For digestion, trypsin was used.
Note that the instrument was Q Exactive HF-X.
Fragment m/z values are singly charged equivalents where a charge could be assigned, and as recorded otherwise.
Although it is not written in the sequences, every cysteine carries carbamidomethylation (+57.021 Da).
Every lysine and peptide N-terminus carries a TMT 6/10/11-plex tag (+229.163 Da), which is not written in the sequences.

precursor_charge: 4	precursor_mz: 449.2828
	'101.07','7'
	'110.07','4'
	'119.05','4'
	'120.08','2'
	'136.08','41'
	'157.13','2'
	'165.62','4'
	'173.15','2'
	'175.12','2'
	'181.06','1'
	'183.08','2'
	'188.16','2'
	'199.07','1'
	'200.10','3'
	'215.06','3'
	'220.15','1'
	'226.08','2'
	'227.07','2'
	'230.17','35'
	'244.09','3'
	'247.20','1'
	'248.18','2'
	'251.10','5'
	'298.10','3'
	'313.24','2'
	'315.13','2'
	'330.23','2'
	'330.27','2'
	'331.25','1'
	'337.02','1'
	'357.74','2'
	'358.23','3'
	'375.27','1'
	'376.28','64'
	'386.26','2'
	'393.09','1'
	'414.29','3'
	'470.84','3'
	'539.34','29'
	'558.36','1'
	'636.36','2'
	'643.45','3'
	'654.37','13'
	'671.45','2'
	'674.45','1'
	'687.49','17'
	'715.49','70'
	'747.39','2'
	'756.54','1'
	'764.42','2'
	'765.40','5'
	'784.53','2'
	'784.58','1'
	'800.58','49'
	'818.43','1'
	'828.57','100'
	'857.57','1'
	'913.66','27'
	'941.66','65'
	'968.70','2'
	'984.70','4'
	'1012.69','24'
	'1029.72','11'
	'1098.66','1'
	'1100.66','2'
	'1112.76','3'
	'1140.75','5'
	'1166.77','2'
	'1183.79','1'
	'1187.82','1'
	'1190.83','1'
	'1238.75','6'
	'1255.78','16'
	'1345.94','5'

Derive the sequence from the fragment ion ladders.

The precursor at m/z 449.2828, charge 4+, has a neutral mass of 1793.102 Da.

In the y series, reading runs from the C-terminus and begins at water plus a proton (19.018):
y1 376.28: +357.26 = K(+229.16)
y2 539.34: +163.06 = Y
y3 654.37: +115.03 = D
Interval from the last y ion to the full peptide (MH+): 1139.74 = a gap, left open

b ladder, read from the N-terminal end, beginning with a proton (1.007):
b1 358.23: +357.22 = Q with the terminal +229.16
b2 715.49: +357.26 = K(+229.16)
b3 828.57: +113.08 = L/I
b4 941.66: +113.09 = L/I
b5 1012.69: +71.03 = A
b6 1140.75: +128.06 = Q
b7 1255.78: +115.03 = D
Remaining mass between the last b ion and MH+ - H2O: 520.32 = a gap that fits K(+229.16) + Y (order open)

QKLIAQDYK is the matched peptide, and its calculated mass is 1793.102 Da. The masses do not tell L from I, so that choice is not read from the ladders.

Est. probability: 99%
Peak annotations: 101.07 -> imm Q | 136.08 -> imm Y | 200.10 -> internal AQ | 230.17 -> intact tag | 244.09 -> internal QD | 315.13 -> internal AQD | 330.23 -> a1+ | 358.23 -> b1+ | 376.28 -> y1+ | 539.34 -> y2+ | 636.36 -> y3-H2O+ | 654.37 -> y3+ | 687.49 -> a2+ | 715.49 -> b2+ | 764.42 -> y4-H2O+ | 765.40 -> y4-NH3+ | 800.58 -> a3+ | 828.57 -> b3+ | 913.66 -> a4+ | 941.66 -> b4+ | 984.70 -> a5+ | 1012.69 -> b5+ | 1112.76 -> a6+ | 1140.75 -> b6+ | 1238.75 -> b7-NH3+ | 1255.78 -> b7+